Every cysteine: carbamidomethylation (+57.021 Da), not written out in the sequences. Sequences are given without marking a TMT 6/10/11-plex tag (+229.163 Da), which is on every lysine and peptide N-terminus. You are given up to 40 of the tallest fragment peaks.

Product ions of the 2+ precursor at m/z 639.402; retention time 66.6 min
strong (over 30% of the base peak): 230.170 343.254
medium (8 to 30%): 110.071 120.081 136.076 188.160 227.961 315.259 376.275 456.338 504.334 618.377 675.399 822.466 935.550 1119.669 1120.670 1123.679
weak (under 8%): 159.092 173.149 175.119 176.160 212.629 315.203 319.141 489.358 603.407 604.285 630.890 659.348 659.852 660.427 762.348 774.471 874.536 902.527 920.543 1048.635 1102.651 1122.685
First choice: ILFGNQK
Est. probability: 99%
Alternatives: none
Mods: only the fixed ones | Elemental formula: C54[13C]8H102N12[15N]2O14 | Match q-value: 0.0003 | Source protein: Protein aubergine (aub, O76922) | Location: 461-467 | Neutral mass: 1276.789 Da
What each peak is:
F immonium 120.081
tag ion 230.170
a1 315.259
FGN internal 319.141
b1 343.254
y1 376.275
b2 456.338
y2 504.334
b3 603.407
y3 618.377
precursor-NH3^2 630.890
b4 660.427
y4 675.399
b5 774.471
y5 822.466
a6 874.536
b6 902.527
y6 935.550

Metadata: The sample was obtained from Drosophila melanogaster. Digestion was done with trypsin. Instrument: Orbitrap Fusion; fragmentation: HCD.